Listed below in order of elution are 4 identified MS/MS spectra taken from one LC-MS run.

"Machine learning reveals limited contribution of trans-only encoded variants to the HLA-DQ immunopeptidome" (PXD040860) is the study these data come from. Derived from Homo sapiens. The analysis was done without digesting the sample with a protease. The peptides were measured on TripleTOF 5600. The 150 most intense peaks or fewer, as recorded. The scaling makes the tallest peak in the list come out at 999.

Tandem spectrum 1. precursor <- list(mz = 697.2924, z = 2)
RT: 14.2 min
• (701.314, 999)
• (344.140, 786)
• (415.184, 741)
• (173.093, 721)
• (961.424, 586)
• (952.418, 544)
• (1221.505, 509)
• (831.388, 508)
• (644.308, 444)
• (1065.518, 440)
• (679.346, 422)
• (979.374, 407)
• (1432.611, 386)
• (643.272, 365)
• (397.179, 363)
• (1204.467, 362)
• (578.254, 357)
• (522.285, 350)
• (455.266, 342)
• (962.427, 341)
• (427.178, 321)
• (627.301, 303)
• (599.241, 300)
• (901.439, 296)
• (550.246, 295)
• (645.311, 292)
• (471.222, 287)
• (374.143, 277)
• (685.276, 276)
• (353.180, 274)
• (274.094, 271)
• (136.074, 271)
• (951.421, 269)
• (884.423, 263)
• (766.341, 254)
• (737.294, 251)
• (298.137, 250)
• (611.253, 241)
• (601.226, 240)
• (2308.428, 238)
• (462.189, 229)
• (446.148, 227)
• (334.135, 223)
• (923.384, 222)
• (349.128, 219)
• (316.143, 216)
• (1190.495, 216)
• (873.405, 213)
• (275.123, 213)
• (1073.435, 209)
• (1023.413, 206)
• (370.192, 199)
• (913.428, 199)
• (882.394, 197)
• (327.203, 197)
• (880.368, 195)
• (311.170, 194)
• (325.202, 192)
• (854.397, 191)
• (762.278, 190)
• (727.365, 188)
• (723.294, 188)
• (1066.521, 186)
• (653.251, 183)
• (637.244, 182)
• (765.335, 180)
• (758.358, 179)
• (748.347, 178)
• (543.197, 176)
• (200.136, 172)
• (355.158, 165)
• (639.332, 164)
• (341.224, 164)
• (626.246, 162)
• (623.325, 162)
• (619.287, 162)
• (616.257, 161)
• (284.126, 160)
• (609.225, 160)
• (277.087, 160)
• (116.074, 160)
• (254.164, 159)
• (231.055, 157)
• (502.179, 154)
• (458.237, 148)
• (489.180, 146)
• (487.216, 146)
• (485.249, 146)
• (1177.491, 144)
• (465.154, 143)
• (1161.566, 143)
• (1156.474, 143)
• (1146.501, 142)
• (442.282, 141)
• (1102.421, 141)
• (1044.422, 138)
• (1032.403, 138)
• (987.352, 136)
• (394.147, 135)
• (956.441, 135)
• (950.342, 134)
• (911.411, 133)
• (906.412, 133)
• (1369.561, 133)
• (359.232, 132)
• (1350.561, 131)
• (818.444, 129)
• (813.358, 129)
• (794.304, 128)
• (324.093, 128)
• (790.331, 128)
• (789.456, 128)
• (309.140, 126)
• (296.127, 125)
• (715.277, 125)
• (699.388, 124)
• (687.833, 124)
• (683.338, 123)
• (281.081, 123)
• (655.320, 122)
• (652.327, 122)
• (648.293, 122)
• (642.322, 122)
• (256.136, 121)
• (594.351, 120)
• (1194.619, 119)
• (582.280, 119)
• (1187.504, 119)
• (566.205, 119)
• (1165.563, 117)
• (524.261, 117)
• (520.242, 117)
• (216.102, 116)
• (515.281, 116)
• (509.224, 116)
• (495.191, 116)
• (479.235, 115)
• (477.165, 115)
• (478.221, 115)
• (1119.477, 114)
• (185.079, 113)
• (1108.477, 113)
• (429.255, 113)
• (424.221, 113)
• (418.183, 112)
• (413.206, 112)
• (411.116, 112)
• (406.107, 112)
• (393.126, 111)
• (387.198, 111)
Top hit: DDIAYSEDNPTPG
Probability correct: 99%
Modifications: none; Explained intensity: 24%; Bonds covered: 8 of 12; Source protein: Legumain (LGMN, Q99538); Residues: 72-84; Precursor neutral mass: 1392.570 Da
Identified fragments: immonium Y = 136.074 | y2 = 173.093 | b2 = 231.055 | y3-H2O = 256.136 | a3 = 316.143 | b3 = 344.140 | y4-H2O = 353.180 | b4-H2O = 397.179 | b4 = 415.184 | internal-SEDN = 446.148 | y5 = 485.249 | a5 = 550.246 | b5 = 578.254 | b7 = 794.304 | y9-H2O = 961.424 | y9-H2O 13C = 962.427 | y9 = 979.374 | b9 = 1023.413 | y10-H2O = 1032.403 | b10-H2O = 1102.421 | y11-NH3 = 1146.501 | b11-NH3 = 1204.467 | b11 = 1221.505

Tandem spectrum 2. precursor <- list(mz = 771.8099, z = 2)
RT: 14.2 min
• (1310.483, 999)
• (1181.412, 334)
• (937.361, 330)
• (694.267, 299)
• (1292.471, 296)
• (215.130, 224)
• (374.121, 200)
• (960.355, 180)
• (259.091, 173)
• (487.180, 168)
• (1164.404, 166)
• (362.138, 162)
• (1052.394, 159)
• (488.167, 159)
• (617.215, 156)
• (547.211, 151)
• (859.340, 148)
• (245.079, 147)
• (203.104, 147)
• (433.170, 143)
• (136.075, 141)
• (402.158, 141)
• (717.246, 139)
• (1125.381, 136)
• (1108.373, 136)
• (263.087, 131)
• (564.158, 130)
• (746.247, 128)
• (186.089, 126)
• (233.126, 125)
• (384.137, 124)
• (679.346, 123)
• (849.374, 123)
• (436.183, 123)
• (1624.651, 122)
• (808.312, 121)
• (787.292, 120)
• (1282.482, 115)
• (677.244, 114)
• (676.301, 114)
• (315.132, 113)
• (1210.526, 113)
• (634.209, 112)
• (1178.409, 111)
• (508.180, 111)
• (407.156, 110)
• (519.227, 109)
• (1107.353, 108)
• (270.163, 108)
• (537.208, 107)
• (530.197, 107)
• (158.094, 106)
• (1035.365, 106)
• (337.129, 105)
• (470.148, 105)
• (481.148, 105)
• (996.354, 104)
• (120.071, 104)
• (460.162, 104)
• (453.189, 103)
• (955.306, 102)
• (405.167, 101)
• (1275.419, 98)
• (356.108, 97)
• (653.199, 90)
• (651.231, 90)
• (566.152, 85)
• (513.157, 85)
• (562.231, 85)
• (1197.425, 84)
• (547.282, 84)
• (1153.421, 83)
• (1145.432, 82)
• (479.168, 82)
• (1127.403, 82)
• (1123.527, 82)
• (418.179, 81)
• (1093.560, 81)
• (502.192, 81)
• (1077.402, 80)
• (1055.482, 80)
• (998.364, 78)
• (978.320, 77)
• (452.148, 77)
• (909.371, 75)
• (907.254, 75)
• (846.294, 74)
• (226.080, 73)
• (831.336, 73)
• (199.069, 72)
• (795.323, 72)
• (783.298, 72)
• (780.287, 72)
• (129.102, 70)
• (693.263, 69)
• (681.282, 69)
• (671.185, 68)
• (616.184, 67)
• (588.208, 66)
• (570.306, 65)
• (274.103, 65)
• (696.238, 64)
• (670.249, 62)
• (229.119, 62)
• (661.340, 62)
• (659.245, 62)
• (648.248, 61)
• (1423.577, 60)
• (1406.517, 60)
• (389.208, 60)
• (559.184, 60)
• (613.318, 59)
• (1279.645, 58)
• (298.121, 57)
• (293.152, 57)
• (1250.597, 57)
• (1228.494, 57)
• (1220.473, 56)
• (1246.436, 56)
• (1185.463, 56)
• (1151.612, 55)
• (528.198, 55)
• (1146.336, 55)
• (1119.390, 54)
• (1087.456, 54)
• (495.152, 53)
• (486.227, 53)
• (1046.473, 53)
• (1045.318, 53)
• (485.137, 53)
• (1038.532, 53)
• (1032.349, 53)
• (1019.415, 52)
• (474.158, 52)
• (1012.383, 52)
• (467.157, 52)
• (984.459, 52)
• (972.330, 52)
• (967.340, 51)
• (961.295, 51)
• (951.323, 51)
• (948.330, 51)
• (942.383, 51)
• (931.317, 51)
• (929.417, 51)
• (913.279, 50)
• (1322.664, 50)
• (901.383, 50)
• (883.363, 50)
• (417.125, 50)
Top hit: NAESYENEDEELT
Probability correct: 99%
Modifications: none; Explained intensity: 35%; Bonds covered: 10 of 12; Source protein: B-lymphocyte antigen CD19 (CD19, P15391); Residues: 457-469; Precursor neutral mass: 1541.605 Da
Identified fragments: y1 = 120.071 | immonium Y = 136.075 | a2 = 158.094 | b2 = 186.089 | b3 = 315.132 | internal-EDE-H2O = 356.108 | internal-EDE = 374.121 | b4 = 402.158 | internal-YEN = 407.156 | internal-ENED = 488.167 | b5-H2O = 547.211 | b6-NH3 = 677.244 | b6 = 694.267 | b7 = 808.312 | y7-H2O = 831.336 | y7 = 849.374 | a8 = 909.371 | b8 = 937.361 | y8-H2O = 960.355 | b9-NH3 = 1035.365 | b9 = 1052.394 | a10 = 1153.421 | b10-NH3 = 1164.404 | b10 = 1181.412 | y10-H2O = 1210.526 | y10 = 1228.494 | a11 = 1282.482 | b11-H2O = 1292.471 | b11 = 1310.483 | b12-NH3 = 1406.517 | b12 = 1423.577

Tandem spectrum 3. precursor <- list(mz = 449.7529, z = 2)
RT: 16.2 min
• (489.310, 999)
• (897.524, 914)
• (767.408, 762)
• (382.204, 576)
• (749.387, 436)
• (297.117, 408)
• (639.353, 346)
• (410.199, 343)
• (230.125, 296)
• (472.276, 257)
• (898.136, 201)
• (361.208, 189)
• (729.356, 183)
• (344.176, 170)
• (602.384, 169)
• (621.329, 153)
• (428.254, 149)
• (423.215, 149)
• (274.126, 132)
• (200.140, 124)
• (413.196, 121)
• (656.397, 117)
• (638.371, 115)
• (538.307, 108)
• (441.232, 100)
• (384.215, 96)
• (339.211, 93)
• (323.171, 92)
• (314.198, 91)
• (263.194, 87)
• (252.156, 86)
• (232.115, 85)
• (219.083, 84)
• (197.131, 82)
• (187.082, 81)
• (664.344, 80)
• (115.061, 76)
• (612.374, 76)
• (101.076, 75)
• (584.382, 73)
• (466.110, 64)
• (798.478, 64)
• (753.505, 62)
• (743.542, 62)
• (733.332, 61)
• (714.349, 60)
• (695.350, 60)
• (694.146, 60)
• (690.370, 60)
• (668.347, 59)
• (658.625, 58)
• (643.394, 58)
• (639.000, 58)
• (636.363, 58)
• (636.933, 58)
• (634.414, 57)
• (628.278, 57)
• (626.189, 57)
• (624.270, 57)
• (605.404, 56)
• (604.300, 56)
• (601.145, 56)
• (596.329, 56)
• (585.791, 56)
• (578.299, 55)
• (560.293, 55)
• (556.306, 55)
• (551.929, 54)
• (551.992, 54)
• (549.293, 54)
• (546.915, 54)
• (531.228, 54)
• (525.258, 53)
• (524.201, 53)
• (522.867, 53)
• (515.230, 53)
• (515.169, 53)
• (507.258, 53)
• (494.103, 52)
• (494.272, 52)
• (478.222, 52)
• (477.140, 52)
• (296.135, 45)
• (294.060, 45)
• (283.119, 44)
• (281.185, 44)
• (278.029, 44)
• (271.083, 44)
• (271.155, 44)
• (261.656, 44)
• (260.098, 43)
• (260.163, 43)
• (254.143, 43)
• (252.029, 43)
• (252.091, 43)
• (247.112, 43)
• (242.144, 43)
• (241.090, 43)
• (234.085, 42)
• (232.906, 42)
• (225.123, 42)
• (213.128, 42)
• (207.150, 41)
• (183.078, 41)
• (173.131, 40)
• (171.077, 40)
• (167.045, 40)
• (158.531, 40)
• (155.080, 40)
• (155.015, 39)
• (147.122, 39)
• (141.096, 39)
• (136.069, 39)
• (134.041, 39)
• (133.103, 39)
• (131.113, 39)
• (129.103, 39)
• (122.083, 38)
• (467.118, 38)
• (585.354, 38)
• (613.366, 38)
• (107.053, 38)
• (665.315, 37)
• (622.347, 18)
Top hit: (pyro)-QANIKTQL
Probability correct: 98%
Modifications: cyclisation to pyroglutamate on the N-terminus; Explained intensity: 37%; Bonds covered: 6 of 7; Source protein: Nucleoporin p54 (NUP54, Q7Z3B4); Residues: 267-274; Precursor neutral mass: 897.491 Da
Identified fragments: a2 = 155.080 | b2 = 183.078 | y2 = 260.163 | b3 = 297.117 | y3-NH3 = 344.176 | y3 = 361.208 | b7²⁺ = 384.215 | b4 = 410.199 | precursor-NH3²⁺ = 441.232 | y4-NH3 = 472.276 | y4 = 489.310 | b5 = 538.307 | y5-H2O = 584.382 | y5-NH3 = 585.354 | y5 = 602.384 | b6-H2O = 621.329 | b6-NH3 = 622.347 | b6 = 639.353 | b7-H2O = 749.387 | b7 = 767.408

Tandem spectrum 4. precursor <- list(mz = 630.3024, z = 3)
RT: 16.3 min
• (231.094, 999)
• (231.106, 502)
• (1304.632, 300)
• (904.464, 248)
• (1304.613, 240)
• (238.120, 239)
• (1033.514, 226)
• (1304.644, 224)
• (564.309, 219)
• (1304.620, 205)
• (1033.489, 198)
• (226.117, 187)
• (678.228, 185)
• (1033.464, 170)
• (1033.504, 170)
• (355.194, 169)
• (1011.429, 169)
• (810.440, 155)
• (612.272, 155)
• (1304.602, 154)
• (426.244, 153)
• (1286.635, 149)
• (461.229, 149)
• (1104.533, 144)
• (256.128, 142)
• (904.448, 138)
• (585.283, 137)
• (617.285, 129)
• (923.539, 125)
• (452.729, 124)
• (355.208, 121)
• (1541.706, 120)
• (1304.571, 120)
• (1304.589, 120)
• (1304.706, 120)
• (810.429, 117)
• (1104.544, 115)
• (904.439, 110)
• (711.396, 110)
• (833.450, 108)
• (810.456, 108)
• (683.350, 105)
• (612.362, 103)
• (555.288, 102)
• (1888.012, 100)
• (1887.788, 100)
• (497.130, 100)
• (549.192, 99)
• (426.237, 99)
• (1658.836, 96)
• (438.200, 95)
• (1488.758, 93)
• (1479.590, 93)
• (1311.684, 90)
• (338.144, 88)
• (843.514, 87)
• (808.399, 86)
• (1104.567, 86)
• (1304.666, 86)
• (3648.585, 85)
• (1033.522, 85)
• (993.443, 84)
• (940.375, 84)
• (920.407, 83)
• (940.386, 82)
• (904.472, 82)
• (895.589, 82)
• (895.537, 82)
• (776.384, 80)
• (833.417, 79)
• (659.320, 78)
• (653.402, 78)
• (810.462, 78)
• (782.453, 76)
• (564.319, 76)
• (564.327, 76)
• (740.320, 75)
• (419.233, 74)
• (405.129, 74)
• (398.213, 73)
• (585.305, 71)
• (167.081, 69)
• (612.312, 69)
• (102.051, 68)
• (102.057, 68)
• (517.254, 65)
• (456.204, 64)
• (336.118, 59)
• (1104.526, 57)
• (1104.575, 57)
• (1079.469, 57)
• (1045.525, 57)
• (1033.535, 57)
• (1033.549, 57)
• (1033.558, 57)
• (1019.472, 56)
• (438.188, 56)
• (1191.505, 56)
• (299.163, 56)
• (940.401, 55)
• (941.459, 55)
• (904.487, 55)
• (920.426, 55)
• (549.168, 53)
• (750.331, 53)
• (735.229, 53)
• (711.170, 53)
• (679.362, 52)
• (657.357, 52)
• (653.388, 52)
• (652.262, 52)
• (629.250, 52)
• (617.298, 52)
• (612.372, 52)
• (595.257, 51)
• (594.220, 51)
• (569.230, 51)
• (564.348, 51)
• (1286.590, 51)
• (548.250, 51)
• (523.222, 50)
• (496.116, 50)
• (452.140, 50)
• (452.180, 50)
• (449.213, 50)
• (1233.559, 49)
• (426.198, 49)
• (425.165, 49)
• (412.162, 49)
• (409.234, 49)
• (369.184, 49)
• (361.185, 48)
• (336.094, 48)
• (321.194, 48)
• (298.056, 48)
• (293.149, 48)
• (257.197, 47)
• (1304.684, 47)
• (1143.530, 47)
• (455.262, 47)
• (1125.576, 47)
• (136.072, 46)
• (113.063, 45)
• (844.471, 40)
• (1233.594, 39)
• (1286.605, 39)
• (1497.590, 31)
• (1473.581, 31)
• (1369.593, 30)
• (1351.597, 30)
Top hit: IPQPQPDGAEAEAPSAVPD
Probability correct: 90%
Modifications: none; Explained intensity: 23%; Bonds covered: 9 of 18; Source protein: Alpha-2-HS-glycoprotein (AHSG, P12763); Residues: 257-275; Precursor neutral mass: 1887.885 Da
Identified fragments: immonium E = 102.057 | y2 = 231.094 | internal-APS-H2O = 238.120 | internal-APS = 256.128 | b3-H2O = 321.194 | internal-PSAV = 355.194 | b4-NH3 = 419.233 | internal-PQPD = 438.200 | b5 = 564.319 | y6 = 585.283 | b7 = 776.384 | b8 = 833.417 | b9 = 904.448 | b10 = 1033.489 | b11 = 1104.533 | b12 = 1233.559 | b13-H2O = 1286.635 | b13 = 1304.613 | b16-H2O = 1541.706 | b17 = 1658.836